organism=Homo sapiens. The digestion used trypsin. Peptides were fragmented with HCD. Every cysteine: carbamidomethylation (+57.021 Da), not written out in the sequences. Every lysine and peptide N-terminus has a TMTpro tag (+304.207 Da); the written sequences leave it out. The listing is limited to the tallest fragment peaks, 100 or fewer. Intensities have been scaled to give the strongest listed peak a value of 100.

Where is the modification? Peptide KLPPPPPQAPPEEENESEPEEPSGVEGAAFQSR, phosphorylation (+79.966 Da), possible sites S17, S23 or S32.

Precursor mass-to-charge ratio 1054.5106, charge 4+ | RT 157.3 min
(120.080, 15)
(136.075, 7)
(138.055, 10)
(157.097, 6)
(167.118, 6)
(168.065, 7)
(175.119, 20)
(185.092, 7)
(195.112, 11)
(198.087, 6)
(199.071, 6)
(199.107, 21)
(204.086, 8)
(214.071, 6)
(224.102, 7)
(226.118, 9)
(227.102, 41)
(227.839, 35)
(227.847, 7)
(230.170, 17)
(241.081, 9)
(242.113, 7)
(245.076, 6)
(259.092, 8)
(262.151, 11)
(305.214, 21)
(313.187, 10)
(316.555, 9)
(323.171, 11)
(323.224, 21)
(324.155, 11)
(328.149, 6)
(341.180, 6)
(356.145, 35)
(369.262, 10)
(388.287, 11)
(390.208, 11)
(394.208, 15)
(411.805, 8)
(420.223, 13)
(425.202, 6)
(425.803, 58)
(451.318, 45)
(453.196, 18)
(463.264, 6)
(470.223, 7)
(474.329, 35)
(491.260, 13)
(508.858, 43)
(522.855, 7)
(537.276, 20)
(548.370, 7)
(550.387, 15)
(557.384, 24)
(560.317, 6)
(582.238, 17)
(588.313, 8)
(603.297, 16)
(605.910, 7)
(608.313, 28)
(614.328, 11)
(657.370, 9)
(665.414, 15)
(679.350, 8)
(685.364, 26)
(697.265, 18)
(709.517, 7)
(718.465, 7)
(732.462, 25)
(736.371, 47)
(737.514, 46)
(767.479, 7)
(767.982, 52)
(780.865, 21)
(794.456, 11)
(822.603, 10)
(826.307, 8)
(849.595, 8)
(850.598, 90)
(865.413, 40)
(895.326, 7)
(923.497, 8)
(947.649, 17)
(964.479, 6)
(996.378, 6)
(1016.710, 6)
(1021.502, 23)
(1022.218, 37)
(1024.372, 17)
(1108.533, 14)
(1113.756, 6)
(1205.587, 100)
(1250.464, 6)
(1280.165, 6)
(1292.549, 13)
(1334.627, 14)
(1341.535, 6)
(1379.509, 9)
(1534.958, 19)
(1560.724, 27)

The position is S17, as in KLPPPPPQAPPEEENES(ph)EPEEPSGVEGAAFQSR. A modification at S17 accounts for y15²⁺ at 780.865, y12 at 1205.587 and y15 at 1560.724, whereas one at S23 does not. Checked against y7 at 736.371, y8 at 865.413 and y12 at 1205.587: S17 fits, no fit for S32.

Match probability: 0.99
Annotated peaks: y1 (175.119), y2 (262.151), y3 (390.208), y4 (537.276), y5 (608.313), y6 (679.350), y7 (736.371), y8 (865.413), y9 (964.479), y10 (1021.502), y11 (1108.533), y12 (1205.587), y12²⁺ (603.297), y13 (1334.627), y15 (1560.724), y15²⁺ (780.865), b1 (737.514), b1²⁺ (369.262), b2 (850.598), b2²⁺ (425.803), b3 (947.649), b3²⁺ (474.329), b4²⁺ (522.855), b8²⁺ (732.462), b9 (1534.958), b9²⁺ (767.982), a1 (709.517), a2 (822.603), internal GV (157.097), internal PP-CO (167.118), internal PS (185.092), internal PP (195.112), internal PE-CO (199.107), internal PSG-H2O (224.102), internal PQ (226.118), internal PE (227.102), internal EE-H2O (241.081), internal PSG (242.113), internal EE (259.092), internal PPQ (323.171), internal PPE (324.155), internal PSGV (341.180), internal PEE (356.145), internal PPQA (394.208), internal PPPQ (420.223), internal PPEE (453.196), internal PSGVE (470.223), internal PPPQA (491.260), internal PPEEE (582.238), internal PPPPQA (588.313), internal PPPPPQ (614.328), F immonium (120.080), whole tag (305.214)